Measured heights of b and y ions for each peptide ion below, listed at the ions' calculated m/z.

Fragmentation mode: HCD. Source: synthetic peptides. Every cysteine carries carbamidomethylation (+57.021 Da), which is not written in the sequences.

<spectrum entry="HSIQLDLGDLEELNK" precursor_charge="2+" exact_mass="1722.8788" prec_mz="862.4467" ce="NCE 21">
<mz_values>147.113 225.098 261.156 338.182 374.240 466.241 503.282 546.788 579.325 611.309 632.325 675.830 693.859 694.352 732.372 745.409 750.401 793.917 807.436 860.436 864.457 917.457 979.484 1030.542 1092.568 1145.568 1221.611 1258.652 1350.654 1386.711 1463.738 1499.795 1586.827</mz_values>
<intensity_values>0.150 1.000 0.430 0.460 0.260 0.380 0.280 0.050 0.470 0.110 0.120 0.170 0.070 0.630 0.080 0.420 0.040 0.150 0.450 0.130 0.090 0.470 0.440 0.620 0.170 0.560 0.270 0.330 0.260 0.410 0.330 0.660 0.340</intensity_values>
<label>"y1" "b2" "y2" "b3" "y3" "b4" "y4" "b10(2+)" "b5" "b11(2+)" "y5" "b12(2+)" "y12(2+)" "b6" "b13(2+)" "y6" "y13(2+)" "y14(2+)" "b7" "y7" "b8" "y8" "b9" "y9" "b10" "y10" "b11" "y11" "b12" "y12" "b13" "y13" "y14"</label>
</spectrum>

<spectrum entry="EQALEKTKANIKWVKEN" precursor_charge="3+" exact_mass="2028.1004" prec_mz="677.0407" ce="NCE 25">
<mz_values>133.061 258.108 262.103 329.146 390.198 402.224 665.878 675.346 729.925 794.446 803.441 820.462 850.988 884.509 886.507</mz_values>
<intensity_values>0.333 0.250 0.167 0.167 0.167 0.083 0.250 0.417 0.333 0.500 0.250 0.333 0.333 0.250 1.000</intensity_values>
<label>"y1" "b2" "y2" "b3" "y3" "y6(2+)" "y11(2+)" "y5" "y12(2+)" "y13(2+)" "y6" "b14(2+)" "y14(2+)" "b15(2+)" "y15(2+)"</label>
</spectrum>

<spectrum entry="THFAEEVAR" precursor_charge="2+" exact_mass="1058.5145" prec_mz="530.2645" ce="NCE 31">
<mz_values>175.119 239.114 345.224 386.182 457.219 474.267 479.741 586.262 603.310 674.347 821.415</mz_values>
<intensity_values>0.030 0.910 0.020 0.240 0.030 0.060 0.390 0.010 0.090 0.410 1.000</intensity_values>
<label>"y1" "b2" "y3" "b3" "b4" "y4" "y8(2+)" "b5" "y5" "y6" "y7"</label>
</spectrum>

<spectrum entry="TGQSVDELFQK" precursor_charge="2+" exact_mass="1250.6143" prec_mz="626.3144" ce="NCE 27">
<mz_values>147.113 159.076 275.171 287.135 374.167 422.240 439.735 473.235 535.324 547.280 575.791 588.262 664.366 717.305 779.393 830.389 878.462 965.494 977.457 1093.552 1105.516 1150.574</mz_values>
<intensity_values>0.200 0.280 0.210 0.450 0.180 0.380 0.020 0.050 0.210 0.190 0.040 0.040 0.190 0.020 0.780 0.030 0.380 1.000 0.020 0.050 0.010 0.050</intensity_values>
<label>"y1" "b2" "y2" "b3" "b4" "y3" "y7(2+)" "b5" "y4" "y9(2+)" "y10(2+)" "b6" "y5" "b7" "y6" "b8" "y7" "y8" "b9" "y9" "b10" "y10"</label>
</spectrum>

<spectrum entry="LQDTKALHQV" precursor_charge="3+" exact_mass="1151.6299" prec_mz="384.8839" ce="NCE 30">
<mz_values>118.086 242.150 246.145 348.214 357.177 383.204 398.737 456.251 496.288 520.280 567.325 657.357 695.420 796.468 911.495</mz_values>
<intensity_values>0.478 0.731 0.776 0.343 0.507 0.970 0.507 0.433 0.313 0.194 1.000 0.134 0.433 0.209 0.149</intensity_values>
<label>"y1" "b2" "y2" "y6(2+)" "b3" "y3" "y7(2+)" "y8(2+)" "y4" "y9(2+)" "y5" "b6" "y6" "y7" "y8"</label>
</spectrum>

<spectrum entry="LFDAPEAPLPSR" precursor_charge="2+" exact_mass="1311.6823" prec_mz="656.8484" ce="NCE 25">
<mz_values>175.119 261.160 359.204 376.187 433.740 447.224 469.259 472.288 544.277 569.341 600.306 640.378 673.319 744.356 769.420 866.473 937.510 954.493 1052.537 1199.605</mz_values>
<intensity_values>0.030 0.430 0.230 1.000 0.600 0.410 0.130 0.020 0.020 0.390 0.030 0.150 0.020 0.050 0.060 0.990 0.110 0.020 0.330 0.020</intensity_values>
<label>"y1" "b2" "y3" "b3" "y8(2+)" "b4" "y9(2+)" "y4" "b5" "y5" "y11(2+)" "y6" "b6" "b7" "y7" "y8" "y9" "b9" "y10" "y11"</label>
</spectrum>

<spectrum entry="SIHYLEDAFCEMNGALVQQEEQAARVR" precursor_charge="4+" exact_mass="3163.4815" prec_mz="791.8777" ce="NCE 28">
<mz_values>175.119 201.123 274.187 320.174 338.182 429.703 465.222 479.757 501.246 538.756 543.786 607.815 614.330 618.771 657.350 683.293 697.002 713.892 743.372 746.025 749.410 777.921 829.464 834.345 834.942 858.399 900.463 929.436 958.506 964.984 1044.999 1076.505 1086.565 1118.534 1214.624 1236.535 1365.578</mz_values>
<intensity_values>0.070 0.030 0.010 0.020 0.100 0.020 0.070 0.010 0.080 0.050 0.040 0.140 0.090 0.030 0.250 0.020 0.030 0.320 0.090 0.010 0.220 0.770 0.030 0.030 1.000 0.160 0.680 0.510 0.020 0.510 0.370 0.200 0.010 0.040 0.010 0.040 0.050</intensity_values>
<label>"y1" "b2" "y2" "y8(3+)" "b3" "b7(2+)" "b8(2+)" "y8(2+)" "b4" "b9(2+)" "y9(2+)" "y10(2+)" "b5" "b10(2+)" "y11(2+)" "b11(2+)" "y18(3+)" "y12(2+)" "b6" "y19(3+)" "y13(2+)" "y14(2+)" "y7" "b14(2+)" "y15(2+)" "b7" "y16(2+)" "b8" "y8" "y17(2+)" "y18(2+)" "b9" "y9" "y19(2+)" "y10" "b10" "b11"</label>
</spectrum>

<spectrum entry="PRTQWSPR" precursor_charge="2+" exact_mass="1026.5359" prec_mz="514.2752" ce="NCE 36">
<mz_values>175.119 254.161 272.172 335.177 355.209 359.204 378.693 465.749 483.267 545.283 669.347 673.342 756.379 774.389 853.432</mz_values>
<intensity_values>0.560 0.390 0.260 0.030 0.080 0.220 0.020 0.160 0.230 0.280 0.200 0.220 0.570 1.000 0.060</intensity_values>
<label>"y1" "b2" "y2" "b5(2+)" "b3" "y3" "b6(2+)" "y7(2+)" "b4" "y4" "b5" "y5" "b6" "y6" "b7"</label>
</spectrum>

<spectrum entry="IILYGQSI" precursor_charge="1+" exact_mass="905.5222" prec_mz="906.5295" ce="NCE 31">
<mz_values>132.102 219.134 227.175 340.259 347.193 404.214 503.323 560.344 567.277 680.361 688.403 775.435</mz_values>
<intensity_values>0.050 0.080 1.000 0.570 0.070 0.040 0.060 0.030 0.150 0.070 0.040 0.030</intensity_values>
<label>"y1" "y2" "b2" "b3" "y3" "y4" "b4" "b5" "y5" "y6" "b6" "b7"</label>
</spectrum>

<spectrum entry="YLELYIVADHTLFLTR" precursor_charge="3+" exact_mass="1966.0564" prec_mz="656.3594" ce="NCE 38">
<mz_values>175.119 276.167 277.155 389.251 406.197 501.772 519.281 536.319 537.291 586.825 643.367 649.403 724.898 750.451 887.510 1002.537 1073.574 1172.642 1285.726 1448.790</mz_values>
<intensity_values>0.579 0.105 1.000 0.105 0.474 0.105 0.158 0.158 0.158 0.316 0.105 0.263 0.105 0.421 0.842 0.263 0.790 0.684 0.158 0.105</intensity_values>
<label>"y1" "y2" "b2" "y3" "b3" "y8(2+)" "b4" "y4" "y9(2+)" "y10(2+)" "y11(2+)" "y5" "y12(2+)" "y6" "y7" "y8" "y9" "y10" "y11" "y12"</label>
</spectrum>

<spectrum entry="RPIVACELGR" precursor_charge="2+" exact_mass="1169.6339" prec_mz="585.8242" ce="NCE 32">
<mz_values>175.119 232.140 345.224 367.245 413.716 466.314 474.267 507.774 537.351 634.298 697.381 705.335 804.403 826.424 917.487 939.508 996.530 1014.540</mz_values>
<intensity_values>0.270 0.020 0.440 0.020 0.020 0.030 0.020 0.120 0.070 0.020 0.060 0.100 0.150 0.490 0.090 0.160 0.210 1.000</intensity_values>
<label>"y1" "y2" "y3" "b3" "b7(2+)" "b4" "y4" "y9(2+)" "b5" "y5" "b6" "y6" "y7" "b7" "y8" "b8" "b9" "y9"</label>
</spectrum>